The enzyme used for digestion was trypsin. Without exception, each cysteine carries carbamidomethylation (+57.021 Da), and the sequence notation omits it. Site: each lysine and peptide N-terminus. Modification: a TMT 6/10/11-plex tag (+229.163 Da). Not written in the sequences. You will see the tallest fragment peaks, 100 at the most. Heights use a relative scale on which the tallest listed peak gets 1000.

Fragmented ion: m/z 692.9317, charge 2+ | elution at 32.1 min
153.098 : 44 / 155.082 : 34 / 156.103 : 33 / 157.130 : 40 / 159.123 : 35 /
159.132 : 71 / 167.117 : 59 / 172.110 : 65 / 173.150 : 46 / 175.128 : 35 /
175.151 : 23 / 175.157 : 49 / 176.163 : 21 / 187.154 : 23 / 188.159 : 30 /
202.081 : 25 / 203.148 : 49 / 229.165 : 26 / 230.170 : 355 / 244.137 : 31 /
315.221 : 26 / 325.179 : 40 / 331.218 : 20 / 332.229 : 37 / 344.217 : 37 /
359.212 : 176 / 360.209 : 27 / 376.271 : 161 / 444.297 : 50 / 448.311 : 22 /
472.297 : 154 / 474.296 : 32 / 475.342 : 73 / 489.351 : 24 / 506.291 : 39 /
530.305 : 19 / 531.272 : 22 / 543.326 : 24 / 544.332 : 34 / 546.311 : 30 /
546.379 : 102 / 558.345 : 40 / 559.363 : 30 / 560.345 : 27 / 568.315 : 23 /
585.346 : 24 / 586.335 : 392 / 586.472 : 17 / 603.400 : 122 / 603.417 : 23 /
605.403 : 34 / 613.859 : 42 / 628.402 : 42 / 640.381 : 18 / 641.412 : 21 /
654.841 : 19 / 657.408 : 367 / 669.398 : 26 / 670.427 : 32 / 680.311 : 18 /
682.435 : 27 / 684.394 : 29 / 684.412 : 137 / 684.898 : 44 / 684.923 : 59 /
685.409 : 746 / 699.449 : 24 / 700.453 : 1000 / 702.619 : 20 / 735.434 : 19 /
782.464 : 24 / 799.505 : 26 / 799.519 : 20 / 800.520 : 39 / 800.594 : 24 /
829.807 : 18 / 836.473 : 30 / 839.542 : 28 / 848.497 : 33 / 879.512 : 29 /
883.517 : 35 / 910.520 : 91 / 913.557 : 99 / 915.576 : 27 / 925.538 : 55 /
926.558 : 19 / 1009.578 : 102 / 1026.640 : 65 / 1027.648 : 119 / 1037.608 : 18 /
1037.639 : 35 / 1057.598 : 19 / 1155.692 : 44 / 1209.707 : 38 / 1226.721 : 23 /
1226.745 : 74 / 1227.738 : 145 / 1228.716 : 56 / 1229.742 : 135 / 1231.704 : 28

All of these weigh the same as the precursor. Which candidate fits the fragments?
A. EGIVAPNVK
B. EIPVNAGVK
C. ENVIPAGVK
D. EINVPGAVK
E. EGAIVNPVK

Which one? D, EINVPGAVK. Matched b and y ion counts: 6 for A, 10 for B, 10 for C, 15 for D and 6 for E.

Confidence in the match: 0.99
Assigned peaks: y5 700.453, b4 685.409, b3 586.335, a4 657.408, cleaved tag 230.170, b1 359.212, y1 376.271, b2 472.297, prec-NH3++ 684.412, y4 603.400, y3 546.379, b8 1009.578, y7 913.557, b7 910.520, y2 475.342, y8 1026.640, a2 444.297, a3 558.345, internal PG 155.082, b5 782.464, a1 331.218, y6 799.519